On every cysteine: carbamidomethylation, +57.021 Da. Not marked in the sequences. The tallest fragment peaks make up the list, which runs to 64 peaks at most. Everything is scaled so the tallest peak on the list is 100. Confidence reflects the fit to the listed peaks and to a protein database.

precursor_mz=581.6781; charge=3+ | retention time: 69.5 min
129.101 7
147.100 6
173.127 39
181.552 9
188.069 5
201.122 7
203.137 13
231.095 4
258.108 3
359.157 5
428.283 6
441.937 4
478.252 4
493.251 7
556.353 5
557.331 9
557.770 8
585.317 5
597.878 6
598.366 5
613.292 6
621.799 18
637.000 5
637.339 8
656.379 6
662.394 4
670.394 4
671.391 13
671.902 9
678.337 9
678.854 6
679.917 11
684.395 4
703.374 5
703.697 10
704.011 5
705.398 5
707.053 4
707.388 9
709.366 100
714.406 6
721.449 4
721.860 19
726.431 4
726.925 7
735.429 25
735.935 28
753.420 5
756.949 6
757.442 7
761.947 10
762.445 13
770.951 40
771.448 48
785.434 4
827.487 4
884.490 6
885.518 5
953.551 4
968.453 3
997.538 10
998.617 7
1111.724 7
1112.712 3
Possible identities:
1. KSIVEKSILLTEQALA	secure
Molecular formula: C78H139N19O25; Calculated mass: 1742.0190 Da; Precursor error: -3.7 ppm; Share of listed intensity explained: 37%; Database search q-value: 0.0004; Observed mass: 1742.012 Da; Residues whose order the peaks leave open: K1-V4, K6-L9, T11-E12
Assigned peaks:
771.448: b14++ M+1
770.951: b14++
735.935: b13++ M+1
735.429: b13++
762.445: b14-H2O++ M+1
203.137: y2
671.391: b12++
761.947: b14-H2O++
557.331: b5
998.617: b9
597.878: b11-H2O++
428.283: b4
598.366: b11-NH3++
359.157: int(TEQ)
556.353: b10++
953.551: y9-H2O
726.431: b13-H2O++
827.487: b15++
662.394: b12-H2O++

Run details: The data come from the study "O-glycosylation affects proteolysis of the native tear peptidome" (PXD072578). Sample: Homo sapiens. Experimental condition: material: tear fluid; extract: endogenous peptides (10 kDa filtrate). Digestion: none; peptides measured without protease treatment. The mass spectrometer used was Orbitrap Eclipse, with HCD as the fragmentation method.